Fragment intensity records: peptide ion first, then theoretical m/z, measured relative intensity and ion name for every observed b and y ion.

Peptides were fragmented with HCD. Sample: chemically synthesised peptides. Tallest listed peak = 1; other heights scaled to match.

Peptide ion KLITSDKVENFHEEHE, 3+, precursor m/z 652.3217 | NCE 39
```text
[148.060]=0.526 y1,
[242.186]=0.263 b2,
[285.119]=1.000 y2,
[340.635]=0.105 y5++,
[355.270]=0.158 b3,
[414.162]=0.316 y3,
[543.205]=0.316 y4,
[649.294]=0.105 y10++,
[658.377]=0.158 b6,
[680.263]=0.316 y5,
[750.323]=0.053 y12++,
[827.332]=0.105 y6,
[941.375]=0.158 y7,
[1070.417]=0.211 y8,
[1169.486]=0.158 y9
```

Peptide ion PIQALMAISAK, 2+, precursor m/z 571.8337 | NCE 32
```text
[147.113]=0.150 y1,
[211.144]=0.560 b2,
[218.150]=0.090 y2,
[305.182]=0.320 y3,
[339.203]=0.380 b3,
[410.240]=0.210 b4,
[418.266]=0.170 y4,
[466.765]=0.010 y9++,
[489.303]=0.230 y5,
[523.324]=0.090 b5,
[620.344]=0.340 y6,
[654.364]=0.060 b6,
[725.401]=0.090 b7,
[733.428]=0.350 y7,
[804.465]=0.690 y8,
[932.523]=1.000 y9,
[1045.607]=0.210 y10
```

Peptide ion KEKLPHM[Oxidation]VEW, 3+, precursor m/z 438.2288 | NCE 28
```text
[205.097]=1.000 y1,
[258.145]=0.070 b2,
[334.140]=0.020 y2,
[367.221]=0.080 b6++,
[386.240]=0.080 b3,
[440.739]=0.360 b7++,
[490.273]=0.560 b8++,
[499.324]=0.090 b4,
[554.795]=0.960 b9++,
[733.436]=0.030 b6
```

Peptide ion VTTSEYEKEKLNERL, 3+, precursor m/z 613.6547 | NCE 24
```text
[201.123]=0.282 b2,
[515.306]=0.051 y8++,
[531.289]=0.026 y4,
[644.373]=0.051 y5,
[661.359]=0.128 y10++,
[725.880]=0.077 y11++,
[769.396]=0.282 y12++,
[819.920]=1.000 y13++,
[870.444]=0.436 y14++
```

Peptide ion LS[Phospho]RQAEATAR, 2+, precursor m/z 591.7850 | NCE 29
```text
[175.119]=0.860 y1,
[246.156]=0.080 y2,
[347.204]=0.110 y3,
[418.241]=1.000 y4,
[451.744]=0.470 y8++,
[547.283]=0.150 y5,
[618.321]=0.310 y6,
[746.379]=0.960 y7
```

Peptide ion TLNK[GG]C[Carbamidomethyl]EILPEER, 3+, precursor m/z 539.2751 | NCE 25
```text
[175.119]=0.010 y1,
[215.139]=0.090 b2,
[265.632]=0.200 y4++,
[304.162]=0.050 y2,
[322.174]=0.050 y5++,
[329.182]=0.010 b3,
[430.700]=0.050 b6++,
[433.204]=0.030 y3,
[487.242]=0.100 b7++,
[530.257]=1.000 y4,
[543.784]=0.040 b8++,
[571.320]=0.020 b4,
[643.341]=0.240 y5,
[701.343]=0.120 y10++,
[731.350]=0.030 b5,
[756.425]=0.060 y6,
[860.393]=0.100 b6,
[885.468]=0.020 y7,
[973.477]=0.160 b7,
[1045.498]=0.020 y8,
[1086.561]=0.030 b8
```

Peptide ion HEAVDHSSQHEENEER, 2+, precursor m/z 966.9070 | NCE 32
```text
[175.119]=0.350 y1,
[267.109]=0.640 b2,
[304.162]=0.390 y2,
[338.146]=0.410 b3,
[437.214]=0.370 b4,
[547.247]=0.170 y4,
[552.241]=1.000 b5,
[676.290]=0.210 y5,
[689.300]=0.170 b6,
[833.856]=0.530 y14++,
[898.378]=0.380 y15++,
[942.391]=0.260 y7,
[991.423]=0.240 b9,
[1157.482]=0.230 y9,
[1244.514]=0.470 y10,
[1381.573]=0.690 y11,
[1496.600]=0.380 y12,
[1666.705]=0.220 y14
```

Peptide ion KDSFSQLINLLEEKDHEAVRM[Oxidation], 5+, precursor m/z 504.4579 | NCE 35
```text
[166.053]=0.500 y1,
[166.084]=0.090 b3++,
[244.129]=0.420 b2,
[322.154]=0.100 y2,
[331.161]=0.240 b3,
[347.164]=0.040 b6++,
[379.684]=0.100 y6++,
[403.706]=0.030 b7++,
[421.223]=0.070 y3,
[437.198]=0.050 y7++,
[458.222]=0.090 y11+++,
[478.230]=0.420 b4,
[492.260]=0.230 y4,
[495.917]=0.140 y12+++,
[501.245]=0.200 y8++,
[533.931]=0.270 y13+++,
[565.262]=0.230 b5,
[565.767]=0.280 y9++,
[571.626]=0.240 y14+++,
[609.321]=0.090 y15+++,
[630.288]=0.700 y10++,
[686.830]=1.000 y11++,
[693.320]=0.440 b6,
[743.372]=0.470 y12++,
[758.361]=0.160 y6,
[800.393]=0.580 y13++,
[806.404]=0.190 b7,
[856.935]=0.070 y14++,
[873.388]=0.110 y7,
[1001.483]=0.030 y8,
[1130.526]=0.020 y9,
[1259.568]=0.020 y10
```

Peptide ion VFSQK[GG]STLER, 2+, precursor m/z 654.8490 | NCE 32
```text
[175.119]=0.180 y1,
[247.144]=0.200 b2,
[304.162]=0.090 y2,
[417.246]=0.110 y3,
[488.265]=0.060 y7++,
[518.293]=0.110 y4,
[531.781]=0.220 y8++,
[605.325]=0.720 y5,
[847.463]=0.520 y6,
[975.522]=0.160 y7,
[1062.554]=1.000 y8,
[1209.622]=0.090 y9
```

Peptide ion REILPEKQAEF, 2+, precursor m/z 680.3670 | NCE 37
```text
[166.086]=0.110 y1,
[286.151]=0.090 b2,
[295.129]=0.010 y2,
[305.190]=0.020 b5++,
[399.235]=0.190 b3,
[433.758]=0.030 b7++,
[497.788]=0.220 b8++,
[512.319]=1.000 b4,
[533.306]=0.140 b9++,
[597.828]=0.020 b10++,
[609.372]=0.050 b5,
[622.320]=0.030 y5,
[738.414]=0.920 b6,
[848.415]=0.020 y7,
[866.509]=0.500 b7,
[994.568]=0.070 b8,
[1065.605]=0.020 b9
```

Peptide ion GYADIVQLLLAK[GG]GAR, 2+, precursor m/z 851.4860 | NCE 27
```text
[175.119]=0.070 y1,
[221.092]=0.140 b2,
[246.156]=0.050 y2,
[292.129]=0.080 b3,
[303.178]=0.390 y3,
[407.156]=0.390 b4,
[520.240]=0.410 b5,
[542.335]=0.030 y9++,
[545.315]=0.350 y4,
[591.870]=0.040 y10++,
[616.353]=0.660 y5,
[619.309]=0.240 b6,
[648.411]=0.040 y11++,
[705.925]=0.070 y12++,
[729.437]=0.680 y6,
[741.444]=0.070 y13++,
[747.367]=0.130 b7,
[822.975]=0.010 y14++,
[842.521]=0.840 y7,
[860.451]=0.290 b8,
[955.605]=0.610 y8,
[973.535]=0.210 b9,
[1083.663]=1.000 y9,
[1086.619]=0.110 b10,
[1157.656]=0.080 b11,
[1182.732]=0.850 y10,
[1295.816]=0.090 y11,
[1399.794]=0.070 b12,
[1410.843]=0.070 y12,
[1456.816]=0.010 b13,
[1481.880]=0.020 y13,
[1527.853]=0.020 b14
```

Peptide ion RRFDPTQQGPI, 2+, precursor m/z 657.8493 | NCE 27
```text
[229.155]=0.070 y2,
[286.176]=0.050 y3,
[313.210]=0.040 b2,
[414.235]=0.040 y4,
[451.236]=0.020 b7++,
[515.265]=0.070 b8++,
[542.293]=0.020 y5,
[543.776]=0.050 b9++,
[575.305]=1.000 b4,
[592.302]=0.030 b10++,
[740.394]=0.840 y7
```